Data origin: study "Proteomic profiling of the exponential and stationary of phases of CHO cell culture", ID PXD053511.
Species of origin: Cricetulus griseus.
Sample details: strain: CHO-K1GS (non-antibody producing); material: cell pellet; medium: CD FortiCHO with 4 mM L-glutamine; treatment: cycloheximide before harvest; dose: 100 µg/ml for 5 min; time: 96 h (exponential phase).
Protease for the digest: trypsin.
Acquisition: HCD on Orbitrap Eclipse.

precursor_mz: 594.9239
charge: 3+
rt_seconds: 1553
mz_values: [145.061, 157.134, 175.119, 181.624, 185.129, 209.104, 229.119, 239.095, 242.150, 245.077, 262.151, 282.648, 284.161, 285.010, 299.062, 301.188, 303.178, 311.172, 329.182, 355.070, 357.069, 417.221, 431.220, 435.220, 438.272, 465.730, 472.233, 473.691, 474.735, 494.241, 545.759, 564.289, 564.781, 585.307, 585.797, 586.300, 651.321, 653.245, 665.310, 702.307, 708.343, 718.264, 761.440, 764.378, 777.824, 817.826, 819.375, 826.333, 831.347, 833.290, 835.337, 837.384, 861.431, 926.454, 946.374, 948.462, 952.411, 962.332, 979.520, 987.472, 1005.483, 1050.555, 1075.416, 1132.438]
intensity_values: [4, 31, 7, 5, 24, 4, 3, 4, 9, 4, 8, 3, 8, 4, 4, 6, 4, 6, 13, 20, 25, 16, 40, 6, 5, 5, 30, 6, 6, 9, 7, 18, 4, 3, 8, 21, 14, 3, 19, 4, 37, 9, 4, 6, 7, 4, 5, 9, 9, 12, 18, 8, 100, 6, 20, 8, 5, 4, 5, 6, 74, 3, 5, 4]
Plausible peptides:
1. IDDRDSEDEGSFNQR (high, 99%)
Modifications: none
Monoisotopic mass: 1781.7452 Da
Precursor error: +2.6 ppm
Matched intensity: 26%
Backbone bonds with an ion: 11 of 14
Order not shown by the fragments: D3-S6
Annotation:
y6 708.343
b8 946.374
y4 564.289
y14^2 835.337
y3 417.221
y5 651.321
b7 831.347
y14-H2O^2 826.333
y7 837.384
y13^2 777.824
y1 175.119
b8^2 473.691
b9 1075.416
y8 952.411
y7-H2O 819.375
b6 702.307
b10 1132.438
y2 303.178
y4^2 282.648
b2 229.119
Probable second peptide in the scan: ALGSPVTESNSK [z=2] - b2 185.129, b3 242.150, b4 329.182, y4 435.220, y6 665.310, y7 764.378, y8 861.431, y9 948.462, y10 1005.483